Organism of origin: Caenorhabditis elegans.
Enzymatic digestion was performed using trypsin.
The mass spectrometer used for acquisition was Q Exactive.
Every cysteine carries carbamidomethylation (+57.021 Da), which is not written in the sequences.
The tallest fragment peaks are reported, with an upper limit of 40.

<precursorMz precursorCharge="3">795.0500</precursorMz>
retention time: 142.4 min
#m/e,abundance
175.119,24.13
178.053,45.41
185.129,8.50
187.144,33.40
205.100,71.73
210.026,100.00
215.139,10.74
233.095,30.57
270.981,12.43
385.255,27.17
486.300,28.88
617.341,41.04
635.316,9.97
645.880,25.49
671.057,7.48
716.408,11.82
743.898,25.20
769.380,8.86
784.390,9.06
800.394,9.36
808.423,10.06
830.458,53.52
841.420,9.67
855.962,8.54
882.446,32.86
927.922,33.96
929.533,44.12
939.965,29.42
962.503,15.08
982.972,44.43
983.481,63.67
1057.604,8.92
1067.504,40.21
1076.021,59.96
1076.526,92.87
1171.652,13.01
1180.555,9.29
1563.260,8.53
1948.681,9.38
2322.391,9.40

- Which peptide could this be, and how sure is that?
  TMWSDFEWENKVNVMTPIR, very strong, 99%

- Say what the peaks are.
    175.119 y1
  385.255 y3
  486.300 y4
  617.341 y5
  716.408 y6
  830.458 y7
  929.533 y8
  1057.604 y9
  1171.652 y10
  743.898 y12++
  808.423 y13++
  982.972 y16++
  1076.021 y17++
  233.095 b2
  1067.504 y17-NH3++
  205.100 a2
  983.481 y16++ M+1
  1076.526 y17++ M+1

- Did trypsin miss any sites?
  n = 1; after K11.

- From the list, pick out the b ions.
  b2.

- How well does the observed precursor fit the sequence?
  A theoretical m/z of 795.0452 puts the error at +6.1 ppm.

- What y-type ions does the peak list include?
  y1, y3, y4, y5, y6, y7, y8, y9, y10, y12, y13, y16 and y17.